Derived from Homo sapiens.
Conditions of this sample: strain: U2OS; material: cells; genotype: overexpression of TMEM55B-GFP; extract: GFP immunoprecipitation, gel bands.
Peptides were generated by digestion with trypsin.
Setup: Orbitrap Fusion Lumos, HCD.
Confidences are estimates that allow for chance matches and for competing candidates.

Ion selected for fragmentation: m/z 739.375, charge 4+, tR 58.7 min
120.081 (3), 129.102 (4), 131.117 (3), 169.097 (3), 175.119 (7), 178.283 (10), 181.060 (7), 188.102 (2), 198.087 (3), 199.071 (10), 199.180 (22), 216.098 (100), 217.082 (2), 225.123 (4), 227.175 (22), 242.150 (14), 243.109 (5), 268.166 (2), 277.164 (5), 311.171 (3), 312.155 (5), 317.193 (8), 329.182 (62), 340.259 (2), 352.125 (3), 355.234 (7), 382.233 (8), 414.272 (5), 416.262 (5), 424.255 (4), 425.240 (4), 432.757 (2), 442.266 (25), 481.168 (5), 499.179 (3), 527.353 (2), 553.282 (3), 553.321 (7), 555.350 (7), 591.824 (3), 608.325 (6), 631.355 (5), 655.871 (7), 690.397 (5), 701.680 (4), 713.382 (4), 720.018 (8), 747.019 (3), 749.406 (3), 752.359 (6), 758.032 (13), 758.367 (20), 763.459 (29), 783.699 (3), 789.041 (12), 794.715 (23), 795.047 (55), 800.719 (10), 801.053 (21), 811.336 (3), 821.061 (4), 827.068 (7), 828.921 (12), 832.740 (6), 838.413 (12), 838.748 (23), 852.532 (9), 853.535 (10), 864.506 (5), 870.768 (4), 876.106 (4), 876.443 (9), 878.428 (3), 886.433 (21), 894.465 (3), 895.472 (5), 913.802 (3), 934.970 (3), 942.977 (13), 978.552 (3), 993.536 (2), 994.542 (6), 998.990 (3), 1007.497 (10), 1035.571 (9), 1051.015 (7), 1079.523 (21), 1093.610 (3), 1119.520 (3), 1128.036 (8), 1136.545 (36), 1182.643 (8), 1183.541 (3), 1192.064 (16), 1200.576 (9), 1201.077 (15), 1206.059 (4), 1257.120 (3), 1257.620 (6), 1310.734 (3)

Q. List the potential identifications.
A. {"SQILIQNGSEIDC[+57.0215]ADKFGNTPLHVAAR": "99%"}

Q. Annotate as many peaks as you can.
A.
| m/z | ion |
|---|---|
| 175.119 | y1 |
| 317.193 | y3 |
| 416.262 | y4 |
| 553.321 | y5 |
| 277.164 | y5 2+ |
| 763.459 | y7 |
| 382.233 | y7 2+ |
| 864.506 | y8 |
| 432.757 | y8 2+ |
| 978.552 | y9 |
| 1035.571 | y10 |
| 1182.643 | y11 |
| 591.824 | y11 2+ |
| 1310.734 | y12 |
| 655.871 | y12 2+ |
| 713.382 | y13 2+ |
| 828.921 | y15 2+ |
| 886.433 | y16 2+ |
| 942.977 | y17 2+ |
| 1007.497 | y18 2+ |
| 1051.015 | y19 2+ |
| 1079.523 | y20 2+ |
| 720.018 | y20 3+ |
| 1136.545 | y21 2+ |
| 758.032 | y21 3+ |
| 1200.576 | y22 2+ |
| 800.719 | y22 3+ |
| 1257.120 | y23 2+ |
| 838.413 | y23 3+ |
| 876.106 | y24 3+ |
| 913.802 | y25 3+ |
| 216.098 | b2 |
| 329.182 | b3 |
| 442.266 | b4 |
| 555.350 | b5 |
| 998.990 | y18-NH3 2+ |
| 1128.036 | y21-NH3 2+ |
| 1192.064 | y22-NH3 2+ |
| 198.087 | b2-H2O |
| 199.071 | b2-NH3 |
| 311.171 | b3-H2O |
| 312.155 | b3-NH3 |
| 424.255 | b4-H2O |
| 425.240 | b4-NH3 |
| 188.102 | a2 |
| 414.272 | a4 |
| 527.353 | a5 |
| 199.180 | internal IL-CO |
| 217.082 | internal SE |
| 227.175 | internal IL |
| 242.150 | internal QI |
| 243.109 | internal QN |
| 340.259 | internal ILI |
| 355.234 | internal QIL |
| 120.081 | imm F |
| 758.367 | y21 3+ M+1 |
| 801.053 | y22 3+ M+1 |
| 838.748 | y23 3+ M+1 |
| 876.443 | y24 3+ M+1 |
| 1201.077 | y22 2+ M+1 |
| 1257.620 | y23 2+ M+1 |

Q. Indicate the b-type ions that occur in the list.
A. b2, b3, b4 and b5.

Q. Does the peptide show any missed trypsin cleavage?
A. No cut occurred after K16, so the count is 1.

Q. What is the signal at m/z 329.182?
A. m/z 329.182 represents b3, namely the first 3 residues (SQI), charge 1+.

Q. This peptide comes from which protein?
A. Serine/threonine-protein phosphatase 6 regulatory ankyrin repeat subunit C (ANKRD52, Q8NB46), residues 322 to 348.